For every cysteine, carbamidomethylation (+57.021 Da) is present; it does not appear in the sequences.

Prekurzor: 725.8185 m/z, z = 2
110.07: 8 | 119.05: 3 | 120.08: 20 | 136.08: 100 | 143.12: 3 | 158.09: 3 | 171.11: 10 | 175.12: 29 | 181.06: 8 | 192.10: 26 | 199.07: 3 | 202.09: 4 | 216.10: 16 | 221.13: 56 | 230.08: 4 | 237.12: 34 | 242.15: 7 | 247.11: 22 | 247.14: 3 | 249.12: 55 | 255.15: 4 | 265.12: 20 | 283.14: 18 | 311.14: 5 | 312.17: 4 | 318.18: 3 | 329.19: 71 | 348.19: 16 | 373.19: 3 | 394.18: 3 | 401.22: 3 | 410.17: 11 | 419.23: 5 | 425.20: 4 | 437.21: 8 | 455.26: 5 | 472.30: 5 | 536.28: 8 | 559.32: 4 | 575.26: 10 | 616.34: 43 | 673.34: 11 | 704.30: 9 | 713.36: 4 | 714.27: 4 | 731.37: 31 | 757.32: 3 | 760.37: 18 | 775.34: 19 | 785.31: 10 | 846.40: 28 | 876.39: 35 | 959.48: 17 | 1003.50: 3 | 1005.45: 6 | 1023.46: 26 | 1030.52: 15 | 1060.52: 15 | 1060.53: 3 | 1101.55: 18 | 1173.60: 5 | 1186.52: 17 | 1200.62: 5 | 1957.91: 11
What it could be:
1. YTYFTAEMDGPR, 0.99
Modified residues: none
Molecular formula: C65H91N15O21S
Share of listed intensity explained: 54%
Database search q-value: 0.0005
Residues the ladder does not order: Y1-T2, F4-T5, E7-D9, G10-P11
Identified fragments: immonium Y (136.08); y3 (329.19); internal-FT-CO (221.13); internal-FT (249.12); a2 (237.12); y1 (175.12); y9 (1023.46); b2-H2O (247.11); immonium F (120.08); b2 (265.12); y7 (775.34); internal-YF-CO (283.14); y10 (1186.52); b3-H2O (410.17); y6 (704.30); y9-H2O (1005.45); internal-YF (311.14); y2-NH3 (255.15); y3-NH3 (312.17); y1-NH3 (158.09)

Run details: The study covers Spodoptera frugiperda and Trichoplusia ni. Sample details: strain: Sf21; material: cells; extract: tryptic peptides, high pH reversed-phase prefractionated; method: MaxQuant Andromeda peak list, HCD FTMS. The digestion used trypsin. Fragment peaks have been charge-reduced to 1+ wherever their charge could be determined.